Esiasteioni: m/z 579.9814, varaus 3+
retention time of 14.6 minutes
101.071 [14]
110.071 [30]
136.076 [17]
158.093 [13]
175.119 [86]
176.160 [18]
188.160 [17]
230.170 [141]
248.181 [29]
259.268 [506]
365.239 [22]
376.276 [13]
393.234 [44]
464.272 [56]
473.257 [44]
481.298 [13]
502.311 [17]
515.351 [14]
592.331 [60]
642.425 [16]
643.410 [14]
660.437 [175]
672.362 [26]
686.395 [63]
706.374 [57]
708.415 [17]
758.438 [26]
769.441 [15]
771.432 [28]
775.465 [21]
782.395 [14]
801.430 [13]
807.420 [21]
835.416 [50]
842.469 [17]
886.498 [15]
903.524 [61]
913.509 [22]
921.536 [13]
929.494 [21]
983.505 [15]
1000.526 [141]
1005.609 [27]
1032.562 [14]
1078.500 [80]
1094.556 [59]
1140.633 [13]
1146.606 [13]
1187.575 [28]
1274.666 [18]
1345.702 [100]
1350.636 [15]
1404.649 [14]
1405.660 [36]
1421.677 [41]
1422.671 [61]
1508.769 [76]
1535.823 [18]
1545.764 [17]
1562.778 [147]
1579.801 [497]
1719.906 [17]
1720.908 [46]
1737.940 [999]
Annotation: {"imm(Q)": 101.071, "imm(Y)": 136.076, "y1-NH3": 158.093, "y1": 175.119, "tag ion": 230.170, "a1": 365.239, "b1": 393.234, "b2": 464.272, "y2-NH3": 515.351, "b3": 592.331, "y3-H2O": 642.425, "y3-NH3": 643.410, "y3": 660.437, "b4": 706.374, "y4-NH3": 758.438, "y4": 775.465, "a5": 807.420, "b5": 835.416, "y5-NH3": 886.498, "y5": 903.524, "y6": 1032.562, "b7": 1078.500, "y7": 1146.606, "y8": 1274.666, "y9": 1345.702, "p": 1737.940}
Suggested sequence: [TMT6plex]-YAQNEQDQK[TMT6plex]R [99%]
Modified residues: a TMT 6/10/11-plex tag on the N-terminus and a TMT 6/10/11-plex tag on K9
Error: +0.7 ppm
Explained intensity: 49%
Bonds covered: 8 of 9
Organism: Bacillus subtilis
Measured neutral mass: 1736.922 Da

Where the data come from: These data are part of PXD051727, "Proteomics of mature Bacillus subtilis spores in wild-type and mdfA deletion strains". The sample comes from Bacillus subtilis PY79. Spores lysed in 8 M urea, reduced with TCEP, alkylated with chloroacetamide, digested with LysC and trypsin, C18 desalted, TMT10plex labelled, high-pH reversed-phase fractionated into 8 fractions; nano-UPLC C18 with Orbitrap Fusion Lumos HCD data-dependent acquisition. Experimental condition: strain: PY79; material: mature spores; extract: high pH reversed-phase peptide fraction; fraction: 2. The protein sample was treated with trypsin for digestion.